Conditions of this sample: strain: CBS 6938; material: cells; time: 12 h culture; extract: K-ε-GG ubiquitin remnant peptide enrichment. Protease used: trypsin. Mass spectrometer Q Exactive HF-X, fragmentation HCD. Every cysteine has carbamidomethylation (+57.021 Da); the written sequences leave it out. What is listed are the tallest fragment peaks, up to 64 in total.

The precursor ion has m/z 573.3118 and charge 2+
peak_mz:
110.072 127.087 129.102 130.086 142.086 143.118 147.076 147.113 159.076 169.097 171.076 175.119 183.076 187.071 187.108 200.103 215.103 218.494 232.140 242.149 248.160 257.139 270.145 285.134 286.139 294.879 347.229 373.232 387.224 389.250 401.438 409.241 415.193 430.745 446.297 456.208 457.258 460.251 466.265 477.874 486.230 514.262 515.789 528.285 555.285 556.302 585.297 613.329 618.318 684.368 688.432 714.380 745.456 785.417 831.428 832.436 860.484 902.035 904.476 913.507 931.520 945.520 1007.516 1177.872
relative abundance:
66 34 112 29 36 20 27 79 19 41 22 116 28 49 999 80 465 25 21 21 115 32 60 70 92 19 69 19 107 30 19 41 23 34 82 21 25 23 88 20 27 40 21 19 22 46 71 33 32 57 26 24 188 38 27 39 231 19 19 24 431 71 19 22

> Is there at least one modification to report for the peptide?
Yes, this peptide carries a diglycine remnant of ubiquitin on K6.

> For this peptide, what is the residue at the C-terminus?
K, that is, lysine.

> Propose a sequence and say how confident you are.
DVADGK[+114.0429]VVTK (0.99)

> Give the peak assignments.
a2	187.108
b2	215.103
y8	931.520
y7	860.484
y6	745.456
y2	248.160
y1-H2O	129.102
b3	286.139
y8(2+)	466.265
y4	446.297
y1	147.113
y3	347.229
int(AD)	187.071
int(DGK[+114.0429]V)	514.262
y7(2+)	430.745
y1-NH3	130.086
int(ADGK[+114.0429])	486.230
y5	688.432
y8-H2O(2+)	457.258
y8-H2O	913.507
int(DGK[+114.0429])	415.193
y6(2+)	373.232
int(AD-CO)	159.076